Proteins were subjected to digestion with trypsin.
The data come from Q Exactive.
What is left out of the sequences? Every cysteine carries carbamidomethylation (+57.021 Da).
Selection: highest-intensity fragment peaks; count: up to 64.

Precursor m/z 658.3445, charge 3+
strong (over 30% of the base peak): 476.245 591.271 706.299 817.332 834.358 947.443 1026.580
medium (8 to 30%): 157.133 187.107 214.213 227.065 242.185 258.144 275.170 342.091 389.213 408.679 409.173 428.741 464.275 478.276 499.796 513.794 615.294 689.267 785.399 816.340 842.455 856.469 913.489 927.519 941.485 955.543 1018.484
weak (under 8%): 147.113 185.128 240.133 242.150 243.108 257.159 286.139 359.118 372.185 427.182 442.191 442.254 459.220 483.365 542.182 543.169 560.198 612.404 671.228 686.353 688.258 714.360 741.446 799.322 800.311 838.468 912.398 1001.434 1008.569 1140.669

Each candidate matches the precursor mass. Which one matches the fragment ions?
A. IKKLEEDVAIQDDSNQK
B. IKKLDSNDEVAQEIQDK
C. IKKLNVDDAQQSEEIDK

Answer: A

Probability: 0.99
Matched peaks:
147.113 → y1
157.133 → internal-AI-CO
185.128 → internal-AI
242.150 → internal-IQ
242.185 → b2
243.108 → internal-NQ
257.159 → y2-H2O
258.144 → y2-NH3
275.170 → y2
286.139 → internal-DVA
359.118 → internal-QDD
372.185 → y3-NH3
389.213 → y3
408.679 → y7-H2O++
409.173 → y7-NH3++
428.741 → b7++
459.220 → y4-NH3
476.245 → y4
478.276 → b8++
483.365 → b4
513.794 → b9++
591.271 → y5
612.404 → b5
689.267 → y6-NH3
706.299 → y6
741.446 → b6
816.340 → y7-H2O
817.332 → y7-NH3
834.358 → y7
838.468 → b7-H2O
856.469 → b7
947.443 → y8
955.543 → b8
1008.569 → b9-H2O
1018.484 → y9
1026.580 → b9